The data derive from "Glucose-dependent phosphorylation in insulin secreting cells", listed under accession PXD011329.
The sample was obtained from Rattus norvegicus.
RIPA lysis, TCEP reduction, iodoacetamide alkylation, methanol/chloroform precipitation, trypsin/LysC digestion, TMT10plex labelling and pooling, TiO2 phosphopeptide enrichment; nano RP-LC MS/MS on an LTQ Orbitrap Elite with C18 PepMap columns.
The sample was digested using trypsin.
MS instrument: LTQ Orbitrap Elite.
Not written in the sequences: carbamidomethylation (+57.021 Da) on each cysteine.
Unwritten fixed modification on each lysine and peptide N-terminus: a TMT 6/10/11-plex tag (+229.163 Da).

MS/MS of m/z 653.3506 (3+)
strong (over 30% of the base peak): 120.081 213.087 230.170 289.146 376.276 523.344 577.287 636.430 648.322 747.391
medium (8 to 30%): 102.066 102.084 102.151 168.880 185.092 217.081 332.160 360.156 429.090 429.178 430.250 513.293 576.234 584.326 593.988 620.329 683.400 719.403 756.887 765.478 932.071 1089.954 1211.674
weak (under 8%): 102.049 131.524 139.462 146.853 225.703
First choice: AEM[Oxidation]AVPDFSELFK
Conf.: firm
Modifications: oxidation on M3
Error: +1.4 ppm
Share of listed intensity explained: 69%
Backbone bonds with an ion: 8 of 12
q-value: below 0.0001
Protein match: Endoplasmic reticulum transmembrane helix translocase (Atp13a1, A6KAB6)
Residues: 221-233
Measured neutral mass: 1957.030 Da
Peak annotations:
y2 523.344
b4 648.322
b5 747.391
y1 376.276
immonium F 120.081
b3 577.287
internal PD 213.087
whole tag 230.170
y3 636.430
b4-CH4SO 584.326
internal PDF 360.156
a4 620.329
b2 430.250
y4 765.478
internal PDFSE 576.234
internal PD-CO 185.092
internal SE 217.081